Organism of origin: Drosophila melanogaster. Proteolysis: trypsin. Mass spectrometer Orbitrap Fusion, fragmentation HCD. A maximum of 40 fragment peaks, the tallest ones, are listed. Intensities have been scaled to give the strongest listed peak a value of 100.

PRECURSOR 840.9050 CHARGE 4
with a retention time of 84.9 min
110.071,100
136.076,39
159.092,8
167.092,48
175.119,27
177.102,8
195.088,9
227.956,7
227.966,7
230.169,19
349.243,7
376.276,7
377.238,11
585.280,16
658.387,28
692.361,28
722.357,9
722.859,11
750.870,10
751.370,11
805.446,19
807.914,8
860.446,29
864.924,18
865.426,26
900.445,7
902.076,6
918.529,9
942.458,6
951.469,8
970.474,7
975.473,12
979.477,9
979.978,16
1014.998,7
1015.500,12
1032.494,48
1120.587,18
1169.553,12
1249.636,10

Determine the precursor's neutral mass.
3359.591 Da, the result of (m/z minus 1.00728) times 4.

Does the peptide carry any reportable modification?
Yes; a TMT 6/10/11-plex tag on the N-terminus and carbamidomethylation on H9.

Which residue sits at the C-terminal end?
That is arginine (R).

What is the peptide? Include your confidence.
  (+229.16)-FWEIISDEH(+57.02)GIDATGAYHGDSDLQLER, fairly high

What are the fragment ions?
immonium H at 110.07 | HG-CO internal at 167.09 | y9 at 1032.49 | immonium Y at 136.08 | y7 at 860.45 | y5 at 658.39 | b3 at 692.36 | y1 at 175.12 | b12++ isotope at 865.43 | b4 at 805.45 | cleaved tag at 230.17 | b12++ at 864.92 | b7 at 1120.59 | y10++ at 585.28 | b15++ isotope at 979.98 | b16++ isotope at 1015.50 | y8 at 975.47 | y10 at 1169.55 | b9++ isotope at 722.86 | b10++ isotope at 751.37 | b1 at 377.24 | b8 at 1249.64 | b10++ at 750.87 | b15++ at 979.48 | b5 at 918.53 | b9++ at 722.36 | HG internal at 195.09 | immonium W at 159.09 | b13++ at 900.45 | b16++ at 1015.00 | b15-H2O++ at 970.47 | a1 at 349.24

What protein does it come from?
Tubulin beta-1 chain (betaTub56D, Q24560), residues 20 to 46; number of other genes with the same peptide: 1.

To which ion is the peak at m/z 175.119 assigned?
The ion y1 accounts for m/z 175.119: the last residue (R), charge 1+.

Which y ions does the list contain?
y1, y5, y7, y8, y9 and y10.